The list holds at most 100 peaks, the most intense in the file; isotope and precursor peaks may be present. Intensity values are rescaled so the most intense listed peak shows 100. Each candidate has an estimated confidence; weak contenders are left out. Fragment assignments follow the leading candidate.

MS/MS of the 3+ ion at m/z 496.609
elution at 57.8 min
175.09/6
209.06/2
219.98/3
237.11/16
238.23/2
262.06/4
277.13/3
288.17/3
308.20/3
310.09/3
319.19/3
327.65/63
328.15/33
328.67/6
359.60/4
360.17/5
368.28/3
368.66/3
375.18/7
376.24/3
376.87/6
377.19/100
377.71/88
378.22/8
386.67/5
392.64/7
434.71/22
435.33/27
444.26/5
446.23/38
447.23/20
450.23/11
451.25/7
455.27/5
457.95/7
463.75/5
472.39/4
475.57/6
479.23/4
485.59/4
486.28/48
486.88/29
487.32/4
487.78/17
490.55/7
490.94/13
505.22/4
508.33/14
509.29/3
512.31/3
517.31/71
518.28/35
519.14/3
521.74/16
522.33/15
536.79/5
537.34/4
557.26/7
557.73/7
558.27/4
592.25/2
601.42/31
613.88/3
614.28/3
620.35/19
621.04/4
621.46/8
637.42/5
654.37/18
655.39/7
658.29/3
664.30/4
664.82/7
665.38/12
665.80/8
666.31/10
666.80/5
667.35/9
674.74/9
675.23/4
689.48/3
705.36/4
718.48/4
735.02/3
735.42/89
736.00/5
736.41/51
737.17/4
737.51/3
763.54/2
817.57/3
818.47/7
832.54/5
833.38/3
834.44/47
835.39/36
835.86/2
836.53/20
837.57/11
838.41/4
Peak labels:
ion	m/z
y(1) +R	175.09
y(2) +S	262.06
y(3) +L	375.18
y(4) +A	446.23
y(5) +A	517.31
y(6) +H	654.37
y(6)++	327.65
y(7)++ +V	377.19
y(8)++ +D	434.71
b(3) +[TMTpro]-SLD	620.35
b(4) +D	735.42
b(5) +V	834.44
b(6)++ +H	486.28
b(7)++ +A	521.74
parent-H2O+++	490.94
y(6) isotope	655.39
Interpretation: [TMTpro]-SLDDVHAALSR
Confidence: high
Theoretical neutral mass: 1486.8064 Da
Share of listed intensity explained: 42%
Cleavages seen: 8 of 10
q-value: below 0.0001
Measured neutral mass: 1486.805 Da
Order not fixed by the main ion series: S1-D3

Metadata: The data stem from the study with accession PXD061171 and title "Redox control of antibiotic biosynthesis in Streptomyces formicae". The biological source of the sample is Streptomyces formicae. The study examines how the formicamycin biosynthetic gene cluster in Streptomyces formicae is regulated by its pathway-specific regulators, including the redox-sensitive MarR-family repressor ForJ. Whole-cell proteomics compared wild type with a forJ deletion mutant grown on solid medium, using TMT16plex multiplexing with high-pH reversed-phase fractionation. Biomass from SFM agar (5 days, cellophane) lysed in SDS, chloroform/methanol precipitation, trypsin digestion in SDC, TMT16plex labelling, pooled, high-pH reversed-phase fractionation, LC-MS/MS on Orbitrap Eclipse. The sample: material: whole-cell biomass; medium: SFM agar; time: 5 days growth. enzyme=trypsin. The spectra come from Orbitrap Eclipse, and fragmentation was by CID. Fragments were measured at unit resolution, so match them within 0.5 m/z.